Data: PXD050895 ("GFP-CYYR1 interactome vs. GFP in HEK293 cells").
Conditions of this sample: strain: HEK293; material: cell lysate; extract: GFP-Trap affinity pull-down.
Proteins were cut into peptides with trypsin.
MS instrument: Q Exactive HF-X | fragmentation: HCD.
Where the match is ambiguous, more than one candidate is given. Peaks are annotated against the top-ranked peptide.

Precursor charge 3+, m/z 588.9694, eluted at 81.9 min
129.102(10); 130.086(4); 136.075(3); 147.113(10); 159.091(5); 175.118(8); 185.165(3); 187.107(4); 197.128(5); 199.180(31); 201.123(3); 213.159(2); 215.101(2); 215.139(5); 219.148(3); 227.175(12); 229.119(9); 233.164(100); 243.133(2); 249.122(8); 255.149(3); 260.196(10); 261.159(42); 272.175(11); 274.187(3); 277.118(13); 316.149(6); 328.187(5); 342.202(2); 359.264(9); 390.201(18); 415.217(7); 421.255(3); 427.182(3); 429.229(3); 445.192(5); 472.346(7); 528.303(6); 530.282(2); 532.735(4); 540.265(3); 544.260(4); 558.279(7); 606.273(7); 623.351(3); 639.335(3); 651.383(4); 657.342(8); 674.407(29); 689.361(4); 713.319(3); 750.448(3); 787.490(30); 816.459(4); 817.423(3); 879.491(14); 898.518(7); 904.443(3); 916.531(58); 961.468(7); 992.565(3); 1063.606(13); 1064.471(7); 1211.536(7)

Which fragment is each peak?
175.118 = y1, 274.187 = y2, 421.255 = y3, 689.361 = y5, 817.423 = y6, 904.443 = y7, 961.468 = y8, 1064.471 = y9, 532.735 = y9²⁺, 1211.536 = y10, 606.273 = y10²⁺, 713.319 = y12²⁺, 227.175 = b2, 199.180 = a2

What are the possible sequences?
LILDVFCGSQMHFVR [confident]
Looks chimeric with: LFEISDIVIK, 2+, precursor 588.85. Ions: 147.113 = y1, 260.196 = y2, 261.159 = b2, 359.264 = y3, 390.201 = b3, 472.346 = y4, 674.407 = y6, 787.490 = y7, 916.531 = y8, 1063.606 = y9